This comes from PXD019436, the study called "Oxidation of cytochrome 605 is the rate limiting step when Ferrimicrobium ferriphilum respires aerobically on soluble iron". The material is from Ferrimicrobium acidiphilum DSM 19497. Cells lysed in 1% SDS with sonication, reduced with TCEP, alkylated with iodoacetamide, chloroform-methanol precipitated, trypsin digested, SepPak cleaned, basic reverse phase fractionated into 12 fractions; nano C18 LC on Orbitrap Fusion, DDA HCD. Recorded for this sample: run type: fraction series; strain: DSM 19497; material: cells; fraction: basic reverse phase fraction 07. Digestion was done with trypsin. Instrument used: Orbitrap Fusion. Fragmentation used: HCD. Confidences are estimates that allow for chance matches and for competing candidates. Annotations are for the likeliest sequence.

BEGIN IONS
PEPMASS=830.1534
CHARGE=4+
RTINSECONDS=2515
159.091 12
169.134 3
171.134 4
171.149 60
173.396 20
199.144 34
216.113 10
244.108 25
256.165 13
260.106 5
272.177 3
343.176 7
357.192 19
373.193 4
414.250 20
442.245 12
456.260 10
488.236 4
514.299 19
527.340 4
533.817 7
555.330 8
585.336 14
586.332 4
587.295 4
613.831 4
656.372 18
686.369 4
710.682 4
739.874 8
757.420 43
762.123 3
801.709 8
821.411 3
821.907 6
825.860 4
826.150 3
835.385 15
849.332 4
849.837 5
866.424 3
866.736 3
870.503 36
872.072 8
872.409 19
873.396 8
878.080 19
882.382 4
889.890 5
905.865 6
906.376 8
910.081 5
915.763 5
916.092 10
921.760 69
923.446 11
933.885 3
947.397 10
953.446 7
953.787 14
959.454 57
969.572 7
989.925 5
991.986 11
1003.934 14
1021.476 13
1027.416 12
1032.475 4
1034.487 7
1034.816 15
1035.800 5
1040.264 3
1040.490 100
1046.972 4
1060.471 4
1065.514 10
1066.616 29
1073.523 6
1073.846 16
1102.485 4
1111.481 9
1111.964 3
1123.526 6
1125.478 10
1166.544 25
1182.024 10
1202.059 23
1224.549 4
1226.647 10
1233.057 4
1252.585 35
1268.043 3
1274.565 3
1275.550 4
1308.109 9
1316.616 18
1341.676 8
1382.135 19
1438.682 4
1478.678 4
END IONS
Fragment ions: 514.299 [y4]; 585.336 [y5 +A]; 656.372 [y6 +A]; 757.420 [y7 +T]; 870.503 [y8 +L]; 969.572 [y9 +V]; 1066.616 [y10 +P]; 533.817 [y10^2]; 1226.647 [y11 +C(cam)]; 613.831 [y11^2]; 1341.676 [y12 +D]; 739.874 [y13^2 +H]; 821.411 [y14^2 +Y]; 923.446 [y16^2 +GF]; 991.986 [y17^2 +H]; 1065.514 [y18^2 +F]; 710.682 [y18^3]; 1166.544 [y20^2 +SD]; 1202.059 [y21^2 +A]; 801.709 [y21^3]; 1252.585 [y22^2 +T]; 835.385 [y22^3]; 1316.616 [y23^2 +Q]; 878.080 [y23^3]; 1382.135 [y24^2 +M]; 921.760 [y24^3]; 1438.682 [y25^2 +L]; 959.454 [y25^3]; 1021.476 [y26^3 +W]; 1040.490 [y27^3 +G]; 199.144 [b2 +VV]; 256.165 [b3 +G]; 442.245 [b4 +W]; 555.330 [b5 +L]; 686.369 [b6 +M]; 1224.549 [b21^2]; 1308.109 [y23-NH3^2]; 171.149 [a2]; 414.250 [a4]; 216.113 [int GW-CO]; 244.108 [int GW]; 260.106 [int MQ]; 343.176 [int VGW]; 357.192 [int GWL]; 373.193 [int LMQ]; 456.260 [int VGWL]; 488.236 [int GWLM]; 159.091 [Imm-W]; 821.907 [y14^2 13C]
First choice: VVGWLMQTASDFHGFYHDC(cam)PVLTAAPIER
ID confidence: 0.99
PTMs: carbamidomethylation on C19 | Chemical formula: C151H221N39O42S2 | Monoisotopic mass: 3316.5798 Da | Matched intensity: 73% | Protein match: Arginine--tRNA ligase (argS, A0A0D8FYN6) | Taxon: Ferrimicrobium acidiphilum